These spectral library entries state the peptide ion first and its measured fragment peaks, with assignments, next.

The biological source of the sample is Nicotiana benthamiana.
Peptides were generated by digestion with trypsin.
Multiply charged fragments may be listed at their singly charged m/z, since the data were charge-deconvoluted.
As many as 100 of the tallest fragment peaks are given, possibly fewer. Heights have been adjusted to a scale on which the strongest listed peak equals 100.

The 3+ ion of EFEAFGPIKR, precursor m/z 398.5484
102.0548 = 24 "a1"
112.0869 = 1 "immonium R-NH3"
112.1119 = 2
115.0864 = 3
120.0806 = 74 "immonium F"
123.0800 = 1
127.0864 = 3 "GP-CO internal"
128.1068 = 3
129.1021 = 6
130.0648 = 1
130.0860 = 1
136.0756 = 4
143.1177 = 26
144.0808 = 3
147.1125 = 2
155.0813 = 5 "GP internal"
171.1125 = 6
173.0918 = 6 "EA-CO internal"
174.0546 = 2
175.1187 = 12 "y1"
177.1021 = 1 "FG-CO internal"
183.0763 = 4 "EA-H2O internal"
183.1490 = 2
185.1646 = 2
186.0911 = 5
191.1176 = 12 "AF-CO internal"
199.1802 = 3
201.0867 = 6 "EA internal"
203.1173 = 1
205.0967 = 2 "FG internal"
211.1803 = 3
219.1124 = 4 "AF internal"
225.1961 = 1
227.1752 = 1
231.1125 = 58
241.1907 = 4
249.1231 = 14 "a2"
259.1075 = 10 "b2-H2O"
269.1854 = 3
276.1341 = 2 "AFG internal"
277.1181 = 4 "b2"
288.1337 = 2
302.1496 = 2 "FGP internal"
303.2140 = 6 "y2"
315.2022 = 2
330.1447 = 3 "FEA-H2O internal"
338.1817 = 6
348.1548 = 1 "FEA internal"
387.1651 = 1
388.1490 = 6 "b3-H2O"
416.2978 = 6 "y3"
430.2406 = 6
446.2358 = 1
459.1869 = 1 "b4-H2O"
511.2301 = 4
513.3502 = 39 "y4"
526.2820 = 1
528.2559 = 13
529.3092 = 3
532.2512 = 2
532.3235 = 3
541.3445 = 1
553.3439 = 1 "y5-NH3"
557.3290 = 2
570.3715 = 100 "y5"
598.3670 = 1
607.2958 = 2
608.2840 = 2
625.3084 = 86
653.3716 = 3
717.4399 = 60 "y6"
753.4401 = 2
788.4770 = 41 "y7"
795.4326 = 3
797.4579 = 3
899.5090 = 61 "y8-H2O"
917.5193 = 21 "y8"
1064.5874 = 4 "y9"
Probability correct: 0.99

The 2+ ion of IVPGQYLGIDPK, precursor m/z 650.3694
101.0708 = 3 "immonium Q"
110.0713 = 1
120.0807 = 4
127.0865 = 1 "PG-CO internal"
129.1021 = 7 "y1-H2O"
130.0862 = 1 "y1-NH3"
136.0756 = 2 "immonium Y"
147.1126 = 7 "y1"
155.0813 = 5 "PG internal"
159.1126 = 2
171.1492 = 1
172.1081 = 1
173.1281 = 3
175.1187 = 1
185.0919 = 1
185.1646 = 33 "a2"
187.1075 = 3
199.1808 = 1
201.1235 = 2
213.1596 = 12 "b2"
215.1389 = 2
219.1488 = 2
226.1548 = 6 "y2-H2O"
243.1337 = 2
244.1653 = 72 "y2"
255.1449 = 2
282.1808 = 2
283.1399 = 15 "PGQ internal"
358.1609 = 1
359.1919 = 4 "y3"
372.2234 = 2
399.2234 = 1 "LGID internal"
418.2081 = 4
446.2030 = 8 "PGQY internal"
479.2453 = 3
529.2977 = 11 "y5"
531.2918 = 4
542.2590 = 2
547.8085 = 1
559.2869 = 9 "PGQYL internal"
562.2865 = 3
599.2819 = 1
616.3079 = 4 "PGQYLG internal"
642.3098 = 4
642.3809 = 8 "y6"
690.3470 = 1
701.3985 = 1
729.3922 = 6
731.3357 = 2
746.4216 = 2
747.3619 = 2
755.3934 = 2
765.4017 = 1
805.4449 = 11 "y7"
811.4798 = 1
812.4803 = 4
816.4262 = 1
826.4115 = 1
827.3953 = 4
844.4187 = 65
852.4284 = 1
870.4200 = 9
900.4689 = 2
916.4777 = 1 "y8-NH3"
928.4649 = 4
933.5040 = 4 "y8"
990.5244 = 15 "y9"
999.4607 = 8
1070.5529 = 4 "y10-NH3"
1087.5771 = 100 "y10"
1099.6053 = 1
1112.5428 = 5
1153.5760 = 1
1186.6442 = 1 "y11"
1199.5765 = 5
1299.6849 = 23
1514.7629 = 3
1700.8292 = 1
Probability correct: 0.99

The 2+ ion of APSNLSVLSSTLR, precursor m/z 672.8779
101.0708 = 3
102.0548 = 1
110.0712 = 1
120.0807 = 3
129.1021 = 3
136.0755 = 2
141.1021 = 19 "a2"
147.1126 = 3
157.0969 = 2 "PS-CO internal"
169.0970 = 15 "b2"
173.1283 = 4 "LS-CO internal"
175.1188 = 8 "y1"
185.0918 = 5 "PS internal"
187.0711 = 1
187.1440 = 3 "TL-CO internal"
199.1803 = 2
200.1392 = 4
201.1233 = 3 "LS internal"
202.0821 = 4 "SN internal"
212.1025 = 2
215.1388 = 3 "TL internal"
228.1340 = 3 "a3"
238.1184 = 2 "b3-H2O"
254.1490 = 1
256.1291 = 7 "b3"
281.1243 = 4 "PSN-H2O internal"
288.2025 = 1 "y2"
297.1550 = 2 "SNL-H2O internal"
299.1349 = 11 "PSN internal"
301.1148 = 1
315.1654 = 2 "SNL internal"
325.1501 = 3
339.1646 = 2
342.1785 = 1 "a4"
352.1619 = 3 "b4-H2O"
353.1449 = 4 "b4-NH3"
356.1928 = 1
370.1719 = 13 "b4"
384.1888 = 1
384.2245 = 5
389.2516 = 2 "y3"
395.1907 = 2
412.2186 = 9 "PSNL internal"
438.2344 = 5
448.2178 = 2
455.2612 = 13 "a5"
465.2451 = 1 "b5-H2O"
466.2289 = 6 "b5-NH3"
476.2825 = 6 "y4"
481.2413 = 1
483.2562 = 14 "b5"
499.2495 = 2 "PSNLS internal"
535.2491 = 3
552.2767 = 3 "b6-H2O"
553.2594 = 2 "b6-NH3"
563.3151 = 22 "y5"
570.2870 = 2 "b6"
580.3112 = 2
598.3185 = 1 "PSNLSV internal"
628.3538 = 3 "y12-H2O 2+"
634.3210 = 2
641.3541 = 4
651.3448 = 3 "b7-H2O"
652.3274 = 2 "b7-NH3"
655.3647 = 2
663.3807 = 2
663.8741 = 5 "prec-H2O 2+"
669.3552 = 2 "b7"
676.3982 = 42 "y6"
762.3981 = 3
763.4829 = 2
775.4664 = 30 "y7"
782.4406 = 1 "b8"
844.4911 = 2 "y8-H2O"
852.4094 = 1
862.4982 = 100 "y8"
870.4023 = 2
872.4893 = 2
875.4814 = 3
888.4165 = 1
891.5410 = 3
957.5682 = 2 "y9-H2O"
975.5825 = 24 "y9"
986.5501 = 1
988.5642 = 1
1042.5120 = 1
1072.6021 = 2 "y10-NH3"
1089.6249 = 22 "y10"
1116.5875 = 3
1143.5820 = 2
1158.6572 = 2 "y11-H2O"
1159.6379 = 3 "y11-NH3"
1176.6573 = 46 "y11"
1187.6281 = 4
1238.6741 = 1
1256.6855 = 10 "y12-NH3"
1273.7098 = 34 "y12"
1282.6957 = 2
1327.7235 = 17
1344.7494 = 57 "prec"
Probability correct: 0.99

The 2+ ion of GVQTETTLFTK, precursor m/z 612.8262
101.0708 = 30 "immonium Q"
102.0548 = 12 "immonium E"
110.0712 = 23
120.0807 = 14 "immonium F"
127.0862 = 3
128.1068 = 25
129.1021 = 100 "a2"
130.0861 = 10 "y1-NH3"
136.0755 = 28
143.1175 = 3
147.1126 = 21 "y1"
155.0813 = 4
157.0969 = 17 "b2"
159.0763 = 9
169.1334 = 6
171.1127 = 7
173.1281 = 6
175.1188 = 15
183.1122 = 5
185.0920 = 6
185.1645 = 6
187.1436 = 4
197.1284 = 5
197.1644 = 4
199.1796 = 4
201.1232 = 13
212.1030 = 5
213.0869 = 7
213.1594 = 5
215.1389 = 6
229.1179 = 4
230.1129 = 5
233.1297 = 12
243.1338 = 4
248.1603 = 12 "y2"
249.1225 = 3
249.1593 = 17
261.1257 = 7
277.1538 = 4
285.1549 = 9 "b3"
288.1183 = 7
291.1700 = 19
296.1963 = 5
359.1898 = 3
360.1956 = 10
376.1490 = 4
395.2281 = 15 "y3"
398.2162 = 4
407.2284 = 5
423.1899 = 8
459.2570 = 4
471.2720 = 7
499.2648 = 16
508.2570 = 4
508.3105 = 6 "y4"
516.7712 = 7
522.2630 = 12
528.2610 = 4
537.2672 = 6
549.2673 = 6
584.3542 = 5
595.3167 = 7
603.2985 = 9
603.8223 = 6 "prec-H2O 2+"
609.3593 = 9 "y5"
651.3416 = 18
710.4077 = 19 "y6"
727.3380 = 4
744.3665 = 24
751.3607 = 7
760.3890 = 5
764.3898 = 16
786.4382 = 4
818.4056 = 8
835.4314 = 13
839.4493 = 17 "y7"
850.4319 = 11
864.4446 = 8
904.4336 = 9
905.4382 = 26
915.4797 = 7
936.4794 = 15
940.4971 = 40 "y8"
963.4882 = 10
979.4758 = 12
1033.5220 = 12
1050.5291 = 13
1050.5428 = 34 "y9-H2O"
1052.5227 = 4
1065.5171 = 7
1068.5593 = 10 "y9"
1224.6461 = 90 "prec"
1262.6733 = 5
1314.6611 = 4
1391.7106 = 5
1431.6722 = 3
1530.7427 = 9
1594.7355 = 20
1643.8287 = 8
1707.8260 = 13
Probability correct: 0.99